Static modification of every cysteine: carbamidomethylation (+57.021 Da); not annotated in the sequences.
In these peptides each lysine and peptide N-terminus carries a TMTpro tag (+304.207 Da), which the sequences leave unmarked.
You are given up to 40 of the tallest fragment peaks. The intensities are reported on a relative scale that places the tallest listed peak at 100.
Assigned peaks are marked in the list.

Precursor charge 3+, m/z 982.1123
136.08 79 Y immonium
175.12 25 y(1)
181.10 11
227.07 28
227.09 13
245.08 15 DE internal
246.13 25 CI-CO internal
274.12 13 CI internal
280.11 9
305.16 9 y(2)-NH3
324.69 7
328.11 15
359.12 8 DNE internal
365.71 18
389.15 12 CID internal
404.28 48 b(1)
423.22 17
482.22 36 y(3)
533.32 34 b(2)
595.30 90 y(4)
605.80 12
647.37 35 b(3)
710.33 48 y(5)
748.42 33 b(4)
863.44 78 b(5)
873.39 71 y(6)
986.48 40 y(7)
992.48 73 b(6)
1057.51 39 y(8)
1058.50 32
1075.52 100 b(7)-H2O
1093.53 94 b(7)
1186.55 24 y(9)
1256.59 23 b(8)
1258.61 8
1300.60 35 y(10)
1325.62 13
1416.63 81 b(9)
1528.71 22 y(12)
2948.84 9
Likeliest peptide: VENTDETYCIDNEALYDICFR, probability 0.99
Formula: C120[13C]7H191N29[15N]2O45S2 | Calculated mass: 2943.3227 Da | Error: -2.6 ppm | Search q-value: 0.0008 | Measured neutral mass: 2943.315 Da | Order not shown by the fragments: I10-D11, C19-F20

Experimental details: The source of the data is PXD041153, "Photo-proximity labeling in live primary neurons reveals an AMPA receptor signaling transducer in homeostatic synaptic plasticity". Sampled organism(s): Rattus norvegicus. Conditions of this sample: material: primary neurons. Digestion protease: trypsin. Measurements were performed with Orbitrap Exploris 480 as the instrument. Charge deconvolution was applied to those fragments whose charge was readable.